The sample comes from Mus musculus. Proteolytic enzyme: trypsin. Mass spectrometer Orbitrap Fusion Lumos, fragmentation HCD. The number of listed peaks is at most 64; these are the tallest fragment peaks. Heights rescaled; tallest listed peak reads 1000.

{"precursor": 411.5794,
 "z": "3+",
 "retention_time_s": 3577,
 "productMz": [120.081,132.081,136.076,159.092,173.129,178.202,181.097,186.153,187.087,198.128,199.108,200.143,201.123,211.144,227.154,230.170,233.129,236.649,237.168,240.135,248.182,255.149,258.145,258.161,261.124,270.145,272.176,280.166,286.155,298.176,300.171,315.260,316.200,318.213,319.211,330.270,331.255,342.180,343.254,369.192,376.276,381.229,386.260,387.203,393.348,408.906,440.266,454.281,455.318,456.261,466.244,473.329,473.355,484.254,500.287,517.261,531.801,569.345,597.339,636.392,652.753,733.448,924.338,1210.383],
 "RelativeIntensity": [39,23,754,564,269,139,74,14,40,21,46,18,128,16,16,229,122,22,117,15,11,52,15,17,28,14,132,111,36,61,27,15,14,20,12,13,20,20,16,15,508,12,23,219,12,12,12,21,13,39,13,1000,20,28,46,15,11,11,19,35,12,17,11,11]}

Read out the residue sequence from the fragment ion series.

Since the precursor at m/z 411.5794 has charge 3+, its neutral mass is 1231.716 Da.

y series, C-terminal residue first, counted from water plus a proton (19.018):
y1 376.276: +357.258 = K(+229.16)
y2 473.329: +97.053 = P
y3 636.392: +163.063 = Y
y4 733.448: +97.056 = P
MH+ - last y ion: 499.28 = a gap, not read here

From a start of one proton (1.007), the b ions read from the N-terminal end:
b2 201.123: +200.116 = perhaps L/I + S, or T + V (order unknown)
b3 387.203: +186.080 = W
b4 500.287: +113.084 = L/I
b5 597.339: +97.052 = P
MH+ less water exceeds the last b ion by 617.37, corresponding to a gap, not read here

What the steps support is <gap 200.116>WLPYPK[+229.1629]; they leave the rest open. L = Leu or Ile.

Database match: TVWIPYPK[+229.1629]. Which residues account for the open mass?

- TV: calculated 200.116, observed 200.116
The peptide's calculated mass is 1231.717 Da.

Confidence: 99%
Assigned peaks:
  473.33 y2
  136.08 imm(Y)
  159.09 imm(W)
  376.28 y1
  173.13 a2
  230.17 intact tag
  387.20 b3
  272.18 internal WI-CO
  201.12 b2
  233.13 internal PY-CO
  237.17 y2++
  500.29 b4
  286.16 internal VW
  636.39 y3
  261.12 internal PY
  300.17 internal WI
  597.34 b5
  733.45 y4
  258.16 internal VW-CO
  211.14 internal IP
  369.19 b3-H2O
  455.32 y2-H2O
  569.35 a5